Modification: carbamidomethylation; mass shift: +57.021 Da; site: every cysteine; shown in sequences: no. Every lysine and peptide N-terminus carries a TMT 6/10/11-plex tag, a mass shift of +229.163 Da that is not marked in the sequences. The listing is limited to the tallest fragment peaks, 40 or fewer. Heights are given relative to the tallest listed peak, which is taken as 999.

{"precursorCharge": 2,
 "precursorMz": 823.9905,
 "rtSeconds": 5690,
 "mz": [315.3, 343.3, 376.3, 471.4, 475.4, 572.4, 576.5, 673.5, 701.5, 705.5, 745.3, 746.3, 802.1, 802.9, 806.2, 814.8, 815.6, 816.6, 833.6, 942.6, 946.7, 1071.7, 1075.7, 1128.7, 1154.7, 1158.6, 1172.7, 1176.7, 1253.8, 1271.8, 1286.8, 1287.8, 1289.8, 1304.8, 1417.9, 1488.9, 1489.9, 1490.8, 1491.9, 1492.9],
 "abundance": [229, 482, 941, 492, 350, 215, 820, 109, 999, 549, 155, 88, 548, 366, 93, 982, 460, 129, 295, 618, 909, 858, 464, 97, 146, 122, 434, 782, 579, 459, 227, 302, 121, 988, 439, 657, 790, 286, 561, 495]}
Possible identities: {"IQTELQETVK": "99%"}
PTMs: only the fixed ones
Matched intensity: 69%
Source protein: F-BAR and double SH3 domains protein 2 (FCHSD2, O94868)
Observed mass: 1645.966 Da
Order not shown by the fragments: none
Peak labels:
a1 315.3
b1 343.3
y1 376.3
b2 471.4
y2 475.4
b3 572.4
y3 576.5
a4 673.5
b4 701.5
y4 705.5
prec-18^2 814.8
y5 833.6
b6 942.6
y6 946.7
b7 1071.7
y7 1075.7
b8-18 1154.7
b8 1172.7
y8 1176.7
b9-18 1253.8
b9 1271.8
y9-18 1286.8
y9 1304.8

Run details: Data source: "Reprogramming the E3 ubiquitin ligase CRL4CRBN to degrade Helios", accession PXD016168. Sample source (organism): Homo sapiens. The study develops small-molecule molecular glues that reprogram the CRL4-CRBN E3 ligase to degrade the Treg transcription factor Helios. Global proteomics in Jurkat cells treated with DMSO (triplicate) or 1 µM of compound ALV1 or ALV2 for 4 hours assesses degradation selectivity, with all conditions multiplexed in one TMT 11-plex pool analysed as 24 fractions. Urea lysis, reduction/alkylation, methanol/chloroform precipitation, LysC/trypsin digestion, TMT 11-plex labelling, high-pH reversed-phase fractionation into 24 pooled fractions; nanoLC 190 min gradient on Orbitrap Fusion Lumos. The sample: run type: fraction series; strain: Jurkat; material: cells; health: T-cell acute lymphoblastic leukemia cell line; time: 4 hours; tmt channels: vehicle (DMSO) x3, ALV1 1 µM, ALV2 1 µM; fraction: 14. Digestion of the proteins employed trypsin. The measurements used Orbitrap Fusion Lumos as the mass spectrometer and CID for fragmentation. The fragment scans are low resolution (about ±0.5 m/z).